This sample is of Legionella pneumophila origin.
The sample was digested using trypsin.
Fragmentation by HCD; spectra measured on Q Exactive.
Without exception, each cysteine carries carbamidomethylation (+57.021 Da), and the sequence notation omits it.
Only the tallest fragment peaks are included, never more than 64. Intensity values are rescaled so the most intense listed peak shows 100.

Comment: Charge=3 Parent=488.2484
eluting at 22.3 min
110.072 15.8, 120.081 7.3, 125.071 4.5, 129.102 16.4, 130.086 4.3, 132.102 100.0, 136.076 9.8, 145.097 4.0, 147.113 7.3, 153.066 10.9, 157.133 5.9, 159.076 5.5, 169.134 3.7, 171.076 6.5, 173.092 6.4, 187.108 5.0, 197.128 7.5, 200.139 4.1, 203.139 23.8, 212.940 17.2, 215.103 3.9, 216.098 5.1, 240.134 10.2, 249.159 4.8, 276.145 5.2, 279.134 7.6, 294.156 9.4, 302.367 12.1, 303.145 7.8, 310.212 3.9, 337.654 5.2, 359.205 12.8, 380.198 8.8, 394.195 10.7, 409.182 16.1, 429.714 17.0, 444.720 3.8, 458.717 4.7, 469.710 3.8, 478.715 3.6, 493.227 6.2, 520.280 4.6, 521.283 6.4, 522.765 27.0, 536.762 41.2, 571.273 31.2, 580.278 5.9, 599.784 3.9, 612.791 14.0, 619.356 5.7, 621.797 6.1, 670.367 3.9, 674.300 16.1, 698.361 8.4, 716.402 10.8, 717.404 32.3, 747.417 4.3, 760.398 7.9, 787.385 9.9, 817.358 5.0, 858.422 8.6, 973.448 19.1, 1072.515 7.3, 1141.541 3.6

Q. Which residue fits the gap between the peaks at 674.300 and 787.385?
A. With a residue mass of 113.084, leucine or isoleucine (L/I) matches the gap of 113.085.

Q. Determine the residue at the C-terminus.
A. Residue: leucine or isoleucine (L/I).

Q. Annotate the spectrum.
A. y1 (132.102), y2 (203.139), b3 (294.156), b6 (674.300), b6^2 (337.654), b7 (787.385), b7^2 (394.195), b8 (858.422), b8^2 (429.714), b9 (973.448), b10 (1072.515), b10^2 (536.762), b11^2 (580.278), b3-H2O (276.145), b9-NH3^2 (478.715), b11-H2O (1141.541), b11-H2O^2 (571.273), b12-H2O^2 (621.797), a2 (129.102), int. TA-CO (145.097), int. TA (173.092), int. VS (187.108), int. DV (215.103), imm H (110.072)

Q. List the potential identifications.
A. GVHENHLADVSTAL, probability 99%

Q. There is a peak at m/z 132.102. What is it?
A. At m/z 132.102: y1, corresponding to the last residue (L), charge 1+.

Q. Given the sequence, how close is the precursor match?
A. The theoretical value, m/z 488.2477, yields a relative error of +1.5 ppm.

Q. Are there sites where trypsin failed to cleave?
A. Zero.

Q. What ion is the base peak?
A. The peak at m/z 132.102 is the ion y1, which here means the last residue (L), charge 1+.